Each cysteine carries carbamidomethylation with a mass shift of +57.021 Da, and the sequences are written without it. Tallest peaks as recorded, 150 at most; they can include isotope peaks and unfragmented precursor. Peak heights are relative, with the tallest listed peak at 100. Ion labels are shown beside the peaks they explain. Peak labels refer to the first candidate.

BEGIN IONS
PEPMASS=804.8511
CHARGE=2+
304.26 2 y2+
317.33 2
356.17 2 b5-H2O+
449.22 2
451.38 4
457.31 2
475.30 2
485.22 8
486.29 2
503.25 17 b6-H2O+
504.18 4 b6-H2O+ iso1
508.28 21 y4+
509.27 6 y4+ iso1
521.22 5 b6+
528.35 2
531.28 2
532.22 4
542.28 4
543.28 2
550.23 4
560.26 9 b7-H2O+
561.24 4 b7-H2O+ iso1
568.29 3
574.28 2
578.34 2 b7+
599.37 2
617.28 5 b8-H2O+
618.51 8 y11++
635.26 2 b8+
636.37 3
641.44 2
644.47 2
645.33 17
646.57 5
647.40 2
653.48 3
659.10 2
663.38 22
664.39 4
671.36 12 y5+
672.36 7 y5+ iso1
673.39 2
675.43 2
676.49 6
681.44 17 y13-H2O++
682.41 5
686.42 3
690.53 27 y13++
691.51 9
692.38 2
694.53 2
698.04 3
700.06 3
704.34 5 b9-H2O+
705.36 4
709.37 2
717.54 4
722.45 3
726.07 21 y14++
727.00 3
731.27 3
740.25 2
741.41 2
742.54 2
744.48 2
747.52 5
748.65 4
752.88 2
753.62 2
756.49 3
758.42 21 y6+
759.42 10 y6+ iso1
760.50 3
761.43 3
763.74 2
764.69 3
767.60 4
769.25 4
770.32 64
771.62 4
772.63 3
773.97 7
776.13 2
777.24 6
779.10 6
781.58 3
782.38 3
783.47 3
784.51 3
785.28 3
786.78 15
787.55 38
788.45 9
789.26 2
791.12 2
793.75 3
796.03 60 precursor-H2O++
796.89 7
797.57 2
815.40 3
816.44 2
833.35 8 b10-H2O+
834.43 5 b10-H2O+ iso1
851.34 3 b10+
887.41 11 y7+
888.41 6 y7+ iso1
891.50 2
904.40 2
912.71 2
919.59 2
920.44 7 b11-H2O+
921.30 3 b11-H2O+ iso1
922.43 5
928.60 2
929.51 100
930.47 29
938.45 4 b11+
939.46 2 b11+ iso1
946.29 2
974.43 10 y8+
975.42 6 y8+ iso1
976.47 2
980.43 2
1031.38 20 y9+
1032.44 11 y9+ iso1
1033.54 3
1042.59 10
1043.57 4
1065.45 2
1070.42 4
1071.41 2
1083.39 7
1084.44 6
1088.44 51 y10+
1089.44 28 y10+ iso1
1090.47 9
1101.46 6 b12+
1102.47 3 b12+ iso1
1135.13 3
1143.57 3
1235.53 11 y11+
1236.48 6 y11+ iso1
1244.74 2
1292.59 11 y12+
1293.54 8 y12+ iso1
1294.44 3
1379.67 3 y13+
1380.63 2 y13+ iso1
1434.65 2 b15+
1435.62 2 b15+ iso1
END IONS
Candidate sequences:
* GTASGFGGSESYGFER 99%
Mods: none
Theoretical neutral mass: 1607.6852 Da
Error: +1.5 ppm
Share of listed intensity explained: 45%
Bonds covered: 13 of 15
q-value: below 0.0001

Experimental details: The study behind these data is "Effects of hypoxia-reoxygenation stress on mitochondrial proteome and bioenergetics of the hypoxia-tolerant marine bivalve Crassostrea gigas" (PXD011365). Source species: Magallana gigas. Gill mitochondria isolated; total proteins separated by 1D PAGE and in-gel trypsin digested (LTQ Orbitrap Classic), or phosphoproteins enriched with Pro-Q Diamond, short 1D PAGE cleanup, in-gel digestion, StageTips; C18 nanoLC, data-dependent CID MS/MS on LTQ Orbitrap Velos. The peptides come from proteins digested with trypsin. Fragment m/z values are accurate only to about 0.5.